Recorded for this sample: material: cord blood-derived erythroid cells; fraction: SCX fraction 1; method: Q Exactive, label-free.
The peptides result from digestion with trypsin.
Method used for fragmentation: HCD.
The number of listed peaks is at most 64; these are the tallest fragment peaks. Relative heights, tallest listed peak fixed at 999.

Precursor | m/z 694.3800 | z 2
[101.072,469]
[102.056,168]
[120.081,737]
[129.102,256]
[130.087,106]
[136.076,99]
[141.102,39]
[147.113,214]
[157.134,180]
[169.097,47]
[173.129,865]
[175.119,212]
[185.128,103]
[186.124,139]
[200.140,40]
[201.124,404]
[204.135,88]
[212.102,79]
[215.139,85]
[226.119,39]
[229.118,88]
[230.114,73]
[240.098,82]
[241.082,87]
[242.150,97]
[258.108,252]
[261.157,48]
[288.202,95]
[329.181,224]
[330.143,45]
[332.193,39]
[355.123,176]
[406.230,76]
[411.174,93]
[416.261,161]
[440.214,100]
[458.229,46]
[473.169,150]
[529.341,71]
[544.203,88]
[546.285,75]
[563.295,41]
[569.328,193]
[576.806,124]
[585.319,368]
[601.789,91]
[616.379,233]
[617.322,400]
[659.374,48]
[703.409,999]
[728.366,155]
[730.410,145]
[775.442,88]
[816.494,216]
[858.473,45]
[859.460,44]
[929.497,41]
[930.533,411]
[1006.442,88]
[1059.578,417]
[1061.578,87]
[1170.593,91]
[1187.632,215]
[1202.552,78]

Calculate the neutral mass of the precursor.
From (m/z − 1.00728) × 2 we get 1386.745 Da.

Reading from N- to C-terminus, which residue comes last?
Arginine, written R.

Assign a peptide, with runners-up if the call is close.
1. SIQENISSLQLR (very high, 99%)

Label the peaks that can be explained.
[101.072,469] imm. Q
[102.056,168] imm. E
[120.081,737] unassigned
[129.102,256] unassigned
[130.087,106] unassigned
[136.076,99] unassigned
[141.102,39] unassigned
[147.113,214] unassigned
[157.134,180] unassigned
[169.097,47] unassigned
[173.129,865] a2
[175.119,212] y1
[185.128,103] unassigned
[186.124,139] unassigned
[200.140,40] unassigned
[201.124,404] b2
[204.135,88] unassigned
[212.102,79] unassigned
[215.139,85] unassigned
[226.119,39] unassigned
[229.118,88] unassigned
[230.114,73] int(QE-28)
[240.098,82] int(QE-18)
[241.082,87] unassigned
[242.150,97] int(IQ)
[258.108,252] int(QE)
[261.157,48] unassigned
[288.202,95] y2
[329.181,224] b3
[330.143,45] unassigned
[332.193,39] unassigned
[355.123,176] unassigned
[406.230,76] unassigned
[411.174,93] unassigned
[416.261,161] y3
[440.214,100] b4-18
[458.229,46] b4
[473.169,150] unassigned
[529.341,71] y4
[544.203,88] unassigned
[546.285,75] unassigned
[563.295,41] unassigned
[569.328,193] unassigned
[576.806,124] unassigned
[585.319,368] y10-18^2+
[601.789,91] unassigned
[616.379,233] y5
[617.322,400] unassigned
[659.374,48] unassigned
[703.409,999] y6
[728.366,155] unassigned
[730.410,145] unassigned
[775.442,88] unassigned
[816.494,216] y7
[858.473,45] unassigned
[859.460,44] unassigned
[929.497,41] unassigned
[930.533,411] y8
[1006.442,88] unassigned
[1059.578,417] y9
[1061.578,87] unassigned
[1170.593,91] y10-17
[1187.632,215] y10
[1202.552,78] unassigned

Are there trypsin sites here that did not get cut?
No.

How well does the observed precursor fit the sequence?
The expected m/z is 694.3806, making the error -0.9 ppm.

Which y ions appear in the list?
y1, y2, y3, y4, y5, y6, y7, y8, y9 and y10.